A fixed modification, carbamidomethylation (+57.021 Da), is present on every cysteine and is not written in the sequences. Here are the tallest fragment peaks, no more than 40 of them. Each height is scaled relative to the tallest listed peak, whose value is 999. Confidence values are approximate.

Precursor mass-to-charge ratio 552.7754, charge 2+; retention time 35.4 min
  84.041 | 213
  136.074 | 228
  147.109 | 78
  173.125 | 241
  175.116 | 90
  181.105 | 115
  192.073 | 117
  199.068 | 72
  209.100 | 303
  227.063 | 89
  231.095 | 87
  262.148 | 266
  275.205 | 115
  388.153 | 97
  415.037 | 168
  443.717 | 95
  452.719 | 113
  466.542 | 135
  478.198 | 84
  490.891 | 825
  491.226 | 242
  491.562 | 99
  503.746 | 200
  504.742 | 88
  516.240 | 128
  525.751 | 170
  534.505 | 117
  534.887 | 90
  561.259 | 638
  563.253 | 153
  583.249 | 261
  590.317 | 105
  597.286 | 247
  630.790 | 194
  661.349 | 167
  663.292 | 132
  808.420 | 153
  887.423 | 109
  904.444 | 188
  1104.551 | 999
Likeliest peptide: TVQITDQDGK
Match probability: 60%
Lower-ranked matches: none of these (40%)
Neutral mass: 1103.536 Da
Peak labels:
  84.041 | 213 (n/a)
  136.074 | 228 (n/a)
  147.109 | 78 (n/a)
  173.125 | 241 (n/a)
  175.116 | 90 (n/a)
  181.105 | 115 (n/a)
  192.073 | 117 (n/a)
  199.068 | 72 (n/a)
  209.100 | 303 (n/a)
  227.063 | 89 (n/a)
  231.095 | 87 (n/a)
  262.148 | 266 (n/a)
  275.205 | 115 (n/a)
  388.153 | 97 (n/a)
  415.037 | 168 (n/a)
  443.717 | 95 (y8-H2O^2)
  452.719 | 113 (y8^2)
  466.542 | 135 (n/a)
  478.198 | 84 (n/a)
  490.891 | 825 (n/a)
  491.226 | 242 (n/a)
  491.562 | 99 (n/a)
  503.746 | 200 (n/a)
  504.742 | 88 (n/a)
  516.240 | 128 (n/a)
  525.751 | 170 (n/a)
  534.505 | 117 (n/a)
  534.887 | 90 (n/a)
  561.259 | 638 (n/a)
  563.253 | 153 (n/a)
  583.249 | 261 (n/a)
  590.317 | 105 (n/a)
  597.286 | 247 (n/a)
  630.790 | 194 (n/a)
  661.349 | 167 (n/a)
  663.292 | 132 (y6)
  808.420 | 153 (n/a)
  887.423 | 109 (y8-NH3)
  904.444 | 188 (y8)
  1104.551 | 999 (precursor)

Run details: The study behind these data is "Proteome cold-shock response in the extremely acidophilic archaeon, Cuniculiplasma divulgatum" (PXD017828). The sample is from Cuniculiplasma divulgatum. Proteolysis was carried out with trypsin.